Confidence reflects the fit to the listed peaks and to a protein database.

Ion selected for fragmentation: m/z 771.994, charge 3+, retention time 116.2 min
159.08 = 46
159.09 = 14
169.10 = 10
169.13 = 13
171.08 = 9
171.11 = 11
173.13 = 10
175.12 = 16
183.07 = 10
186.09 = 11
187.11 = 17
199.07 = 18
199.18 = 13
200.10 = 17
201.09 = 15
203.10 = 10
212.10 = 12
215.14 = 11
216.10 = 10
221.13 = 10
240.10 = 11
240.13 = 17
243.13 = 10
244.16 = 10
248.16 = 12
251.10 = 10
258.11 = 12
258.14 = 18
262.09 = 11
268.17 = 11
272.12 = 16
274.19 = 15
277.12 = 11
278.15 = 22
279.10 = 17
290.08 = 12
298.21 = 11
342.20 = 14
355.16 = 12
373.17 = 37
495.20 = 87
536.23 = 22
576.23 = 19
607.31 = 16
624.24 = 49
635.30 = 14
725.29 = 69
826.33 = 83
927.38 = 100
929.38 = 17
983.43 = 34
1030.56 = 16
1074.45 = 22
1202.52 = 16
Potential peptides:
  TGVDYVC(+57.02)ESTGAFTTTEGC(+57.02)MK: 0.99
Mods: carbamidomethylation on C7 and carbamidomethylation on C19; Chemical formula: C95H148N24O37S3; Calculated monoisotopic mass: 2312.9599 Da; Explained intensity: 61%; Protein: Glyceraldehyde-3-phosphate dehydrogenase (PANT1444_LOCUS10262, A0A7S0EMD8); Position in protein: 111-131; Neutral mass: 2312.960 Da; Stretches of unproven order: T1-G2, C7-T10, G11-A12, G18-C19, M20-K21
Assigned peaks:
ion	m/z
b2	159.08
TT internal	203.10
b3-H2O	240.13
DY-CO internal	251.10
b3	258.14
C(+57.02)E-CO internal	262.09
GVD internal	272.12
y2	278.15
DY internal	279.10
C(+57.02)E internal	290.08
b4-H2O	355.16
b4	373.17
y4	495.20
b5	536.23
y5	624.24
b6	635.30
y6	725.29
y7	826.33
y8	927.38
y9	1074.45
y11	1202.52

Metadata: The sample comes from Phaeocystis antarctica. Proteins were cut into peptides with trypsin. The instrument used was Q Exactive.